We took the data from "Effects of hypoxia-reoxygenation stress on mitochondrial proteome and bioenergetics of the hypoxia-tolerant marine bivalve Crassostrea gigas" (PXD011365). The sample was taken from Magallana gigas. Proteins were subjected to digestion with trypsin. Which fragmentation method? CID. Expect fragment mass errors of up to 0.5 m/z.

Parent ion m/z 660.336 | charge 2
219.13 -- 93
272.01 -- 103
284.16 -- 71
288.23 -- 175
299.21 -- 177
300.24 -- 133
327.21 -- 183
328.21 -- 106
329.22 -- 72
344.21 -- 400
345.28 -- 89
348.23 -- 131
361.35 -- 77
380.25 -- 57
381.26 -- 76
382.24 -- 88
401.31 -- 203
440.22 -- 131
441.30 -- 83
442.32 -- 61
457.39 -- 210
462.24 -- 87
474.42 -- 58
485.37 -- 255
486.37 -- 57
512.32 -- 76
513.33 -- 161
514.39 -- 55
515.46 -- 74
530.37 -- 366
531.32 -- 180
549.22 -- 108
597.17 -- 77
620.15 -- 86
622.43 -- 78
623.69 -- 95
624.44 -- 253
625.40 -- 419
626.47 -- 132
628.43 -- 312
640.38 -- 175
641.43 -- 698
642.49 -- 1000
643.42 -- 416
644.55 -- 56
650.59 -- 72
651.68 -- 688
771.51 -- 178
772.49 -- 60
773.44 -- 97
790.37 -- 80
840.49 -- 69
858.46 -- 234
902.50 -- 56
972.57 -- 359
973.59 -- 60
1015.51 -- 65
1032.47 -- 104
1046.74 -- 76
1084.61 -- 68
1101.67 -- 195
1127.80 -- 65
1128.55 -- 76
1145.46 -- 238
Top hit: M[Oxidation]AENSLQELLR
Confidence: 99%
Mods: oxidation on M1; Molecular formula: C54H94N16O20S; Calculated monoisotopic mass: 1318.6551 Da; Matched intensity: 44%; Backbone bonds with an ion: 8 of 10
Labelled peaks:
641.43,y5-NH3
651.68,precursor-H2O 2+
530.37,y4
972.57,y8
1145.46,b10
858.46,y7
401.31,y3
1101.67,y9
771.51,y6
640.38,y5-H2O
288.23,y2
513.33,y4-NH3
348.23,b3
549.22,b5
1032.47,b9
219.13,b2
462.24,b4
790.37,b7
1128.55,b10-NH3
512.32,y4-H2O
840.49,y7-H2O
1084.61,y9-NH3
1015.51,b9-NH3
973.59,y8 M+1
902.50,b8-NH3
514.39,y4-NH3 M+1